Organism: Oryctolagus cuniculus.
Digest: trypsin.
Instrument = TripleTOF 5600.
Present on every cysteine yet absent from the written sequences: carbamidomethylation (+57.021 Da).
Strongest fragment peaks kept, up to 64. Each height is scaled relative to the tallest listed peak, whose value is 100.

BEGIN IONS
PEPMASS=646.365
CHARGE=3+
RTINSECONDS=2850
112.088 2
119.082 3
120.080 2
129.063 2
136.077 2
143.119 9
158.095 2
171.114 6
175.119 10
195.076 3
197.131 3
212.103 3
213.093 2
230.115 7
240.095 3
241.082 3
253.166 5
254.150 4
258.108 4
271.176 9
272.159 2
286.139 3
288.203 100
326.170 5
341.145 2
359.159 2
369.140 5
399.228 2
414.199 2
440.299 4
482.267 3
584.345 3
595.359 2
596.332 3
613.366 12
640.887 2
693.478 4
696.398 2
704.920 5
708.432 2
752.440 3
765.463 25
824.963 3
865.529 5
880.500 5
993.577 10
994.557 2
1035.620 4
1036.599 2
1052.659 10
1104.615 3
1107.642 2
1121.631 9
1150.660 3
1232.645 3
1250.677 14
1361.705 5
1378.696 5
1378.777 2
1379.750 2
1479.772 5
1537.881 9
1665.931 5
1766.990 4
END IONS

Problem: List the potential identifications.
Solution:
1) GLTQEQLDGLLRPLDIR, confident

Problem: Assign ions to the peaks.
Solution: {"immonium R-17": 112.088, "a2": 143.119, "y1-17": 158.095, "b2": 171.114, "y1": 175.119, "TQ-18 internal": 212.103, "TQ internal": 230.115, "b3-18": 254.150, "QE internal": 258.108, "y2-17": 271.176, "b3": 272.159, "LDG internal": 286.139, "y2": 288.203, "PLD internal": 326.170, "TQE-18 internal": 341.145, "TQE internal": 359.159, "QLDG internal": 414.199, "GLLR internal": 440.299, "y10^2+": 584.345, "y5-18": 595.359, "y5-17": 596.332, "y5": 613.366, "y11^2+": 640.887, "y12-17^2+": 696.398, "y12^2+": 704.920, "y6-17": 752.440, "y14-17^2+": 824.963, "y7-17": 865.529, "y9-17": 1035.620, "y9": 1052.659, "y10-17": 1150.660, "y13": 1537.881, "y14": 1665.931, "y15": 1766.990}

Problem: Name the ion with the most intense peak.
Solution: That's y2 at m/z 288.203, in other words the last 2 residues (IR), charge 1+.

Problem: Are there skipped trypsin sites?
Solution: None were missed.

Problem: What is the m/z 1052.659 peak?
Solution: Assignment for m/z 1052.659: y9, i.e. the last 9 residues (GLLRPLDIR), charge 1+.